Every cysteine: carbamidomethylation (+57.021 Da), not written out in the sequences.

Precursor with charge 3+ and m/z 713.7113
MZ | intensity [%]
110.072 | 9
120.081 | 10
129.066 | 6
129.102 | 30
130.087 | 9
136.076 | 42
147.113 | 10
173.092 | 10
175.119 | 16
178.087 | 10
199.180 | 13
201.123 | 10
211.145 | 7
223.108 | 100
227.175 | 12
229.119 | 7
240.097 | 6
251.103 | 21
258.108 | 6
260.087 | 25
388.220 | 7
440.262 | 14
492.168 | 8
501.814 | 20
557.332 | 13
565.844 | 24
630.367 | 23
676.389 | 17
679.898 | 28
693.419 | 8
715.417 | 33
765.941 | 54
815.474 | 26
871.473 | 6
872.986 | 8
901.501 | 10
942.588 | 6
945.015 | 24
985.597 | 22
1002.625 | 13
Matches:
- SYSGDVTAVEQPIVPRPAPR - confident, 99%
PTMs: none
Monoisotopic mass: 2138.1120 Da
Matched intensity: 82%
Bond coverage: 13 of 19
Protein match: Paired mesoderm homeobox protein 1 (PRRX1, P54821)
Measured neutral mass: 2138.112 Da
Explained peaks: {"136.08": "imm(Y)", "173.09": "int. TA", "175.12": "y1", "201.12": "int. VT", "211.15": "int. PI", "223.11": "a2", "229.12": "int. VE", "240.10": "int. EQ-H2O", "251.10": "b2", "258.11": "int. EQ", "260.09": "int. SGD", "440.26": "y4", "492.17": "b5-H2O", "501.81": "y9²⁺", "557.33": "y10-NH3²⁺", "565.84": "y10²⁺", "630.37": "y11²⁺", "676.39": "y6-NH3", "679.90": "y12²⁺", "693.42": "y6", "715.42": "y13²⁺", "765.94": "y14²⁺", "815.47": "y15²⁺", "872.99": "y16²⁺", "901.50": "y17²⁺", "945.02": "y18²⁺", "985.60": "y9-NH3", "1002.63": "y9"}

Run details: Organism of origin: Homo sapiens. Sample conditions: material: fibroblast cells; treatment: interleukin 1-beta; extract: nuclear protein fraction; method: data-dependent LC-MS/MS, Q Exactive, label-free. Proteolysis: trypsin. The peptide ions were fragmented by HCD.